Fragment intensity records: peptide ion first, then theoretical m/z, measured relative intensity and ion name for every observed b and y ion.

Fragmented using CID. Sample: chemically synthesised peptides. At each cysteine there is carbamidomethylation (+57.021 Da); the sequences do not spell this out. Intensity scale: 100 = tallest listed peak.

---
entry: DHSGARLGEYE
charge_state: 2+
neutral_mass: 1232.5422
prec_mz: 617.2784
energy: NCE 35
peaks:
  253.093: 52  # b2
  311.124: 16  # y2
  340.125: 9  # b3
  462.220: 14  # b9^2
  468.184: 5  # b5
  543.752: 45  # b10^2
  559.765: 41  # y10^2
  610.272: 5  # y5
  624.285: 5  # b6
  737.369: 7  # b7
  766.373: 9  # y6
  794.390: 5  # b8
  837.410: 7  # y7
  894.432: 57  # y8
  923.433: 20  # b9
  981.464: 100  # y9
  1086.496: 5  # b10

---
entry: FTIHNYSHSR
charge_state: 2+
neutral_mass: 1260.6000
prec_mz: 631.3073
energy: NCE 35
peaks:
  249.123: 5  # b2
  262.151: 5  # y2
  325.156: 1  # y5^2
  362.207: 2  # b3
  382.178: 2  # y6^2
  399.210: 7  # y3
  432.206: 2  # b7^2
  450.707: 46  # y7^2
  486.242: 18  # y4
  499.266: 13  # b4
  500.735: 9  # b8^2
  507.249: 47  # y8^2
  544.251: 5  # b9^2
  557.773: 20  # y9^2
  613.309: 100  # b5
  649.305: 24  # y5
  763.348: 66  # y6
  776.373: 10  # b6
  863.405: 5  # b7
  900.407: 30  # y7
  1000.464: 7  # b8
  1013.491: 4  # y8
  1087.496: 4  # b9
  1114.539: 2  # y9

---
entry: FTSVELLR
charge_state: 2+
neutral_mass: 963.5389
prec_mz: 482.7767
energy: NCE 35
peaks:
  175.119: 3  # y1
  249.123: 34  # b2
  288.203: 6  # y2
  336.155: 1  # b3
  358.719: 2  # y6^2
  401.287: 7  # y3
  409.243: 1  # y7^2
  435.224: 3  # b4
  530.330: 21  # y4
  564.266: 2  # b5
  629.398: 9  # y5
  677.350: 3  # b6
  716.430: 100  # y6
  790.435: 3  # b7
  817.478: 5  # y7